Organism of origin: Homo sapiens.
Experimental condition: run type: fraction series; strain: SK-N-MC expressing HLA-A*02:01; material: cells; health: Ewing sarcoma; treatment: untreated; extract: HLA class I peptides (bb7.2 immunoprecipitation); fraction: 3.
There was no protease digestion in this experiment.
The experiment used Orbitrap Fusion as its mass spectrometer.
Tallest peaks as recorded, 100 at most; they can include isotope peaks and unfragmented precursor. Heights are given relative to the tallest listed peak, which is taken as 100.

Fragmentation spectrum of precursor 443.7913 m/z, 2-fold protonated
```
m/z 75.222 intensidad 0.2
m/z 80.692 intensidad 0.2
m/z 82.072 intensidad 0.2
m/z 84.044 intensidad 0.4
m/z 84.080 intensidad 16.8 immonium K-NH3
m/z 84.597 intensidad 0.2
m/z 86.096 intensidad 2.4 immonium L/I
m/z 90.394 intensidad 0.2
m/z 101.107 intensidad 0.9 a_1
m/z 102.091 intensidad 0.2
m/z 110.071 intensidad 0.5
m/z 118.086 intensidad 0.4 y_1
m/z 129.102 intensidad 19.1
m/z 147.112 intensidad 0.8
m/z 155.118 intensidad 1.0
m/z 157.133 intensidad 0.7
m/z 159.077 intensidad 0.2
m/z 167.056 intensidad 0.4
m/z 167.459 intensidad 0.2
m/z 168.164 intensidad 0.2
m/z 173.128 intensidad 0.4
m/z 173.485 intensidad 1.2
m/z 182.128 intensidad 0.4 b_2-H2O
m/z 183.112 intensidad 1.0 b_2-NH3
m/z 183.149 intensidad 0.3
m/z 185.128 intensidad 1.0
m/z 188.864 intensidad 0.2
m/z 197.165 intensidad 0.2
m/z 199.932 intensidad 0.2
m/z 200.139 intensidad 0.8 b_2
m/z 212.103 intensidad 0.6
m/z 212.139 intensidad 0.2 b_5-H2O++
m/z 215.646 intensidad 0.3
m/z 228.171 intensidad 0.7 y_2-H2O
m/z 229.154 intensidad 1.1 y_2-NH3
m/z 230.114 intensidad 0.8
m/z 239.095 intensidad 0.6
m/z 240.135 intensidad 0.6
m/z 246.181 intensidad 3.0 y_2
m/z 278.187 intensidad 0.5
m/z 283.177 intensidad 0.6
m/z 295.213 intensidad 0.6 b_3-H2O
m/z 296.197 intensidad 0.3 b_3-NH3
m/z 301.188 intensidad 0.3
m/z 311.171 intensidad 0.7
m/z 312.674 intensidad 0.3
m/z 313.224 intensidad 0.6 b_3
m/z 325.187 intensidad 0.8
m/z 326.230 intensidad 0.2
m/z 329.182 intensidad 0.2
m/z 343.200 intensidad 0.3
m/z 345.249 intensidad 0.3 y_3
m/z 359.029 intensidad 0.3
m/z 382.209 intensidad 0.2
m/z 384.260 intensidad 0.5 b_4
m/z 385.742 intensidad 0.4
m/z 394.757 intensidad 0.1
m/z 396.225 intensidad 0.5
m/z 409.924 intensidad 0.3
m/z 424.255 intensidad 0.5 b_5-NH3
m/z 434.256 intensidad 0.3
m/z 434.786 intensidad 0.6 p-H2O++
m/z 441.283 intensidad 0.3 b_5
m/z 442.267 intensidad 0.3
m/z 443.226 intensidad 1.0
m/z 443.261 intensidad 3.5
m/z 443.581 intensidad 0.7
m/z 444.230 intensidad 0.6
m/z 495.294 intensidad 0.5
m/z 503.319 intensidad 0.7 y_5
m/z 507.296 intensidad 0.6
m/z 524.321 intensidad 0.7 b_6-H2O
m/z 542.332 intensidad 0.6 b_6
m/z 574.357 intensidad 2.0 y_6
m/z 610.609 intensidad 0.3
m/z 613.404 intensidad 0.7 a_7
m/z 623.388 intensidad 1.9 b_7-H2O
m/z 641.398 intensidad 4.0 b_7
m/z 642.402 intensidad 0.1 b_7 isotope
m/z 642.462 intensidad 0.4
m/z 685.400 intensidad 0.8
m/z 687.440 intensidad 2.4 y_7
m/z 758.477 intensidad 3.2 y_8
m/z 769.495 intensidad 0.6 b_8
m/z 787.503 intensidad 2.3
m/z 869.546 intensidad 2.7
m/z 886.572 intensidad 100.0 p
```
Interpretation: KAIAGTVKV (low, 60%); or KALKEAVK (very low, 30%)
Precursor neutral mass: 885.568 Da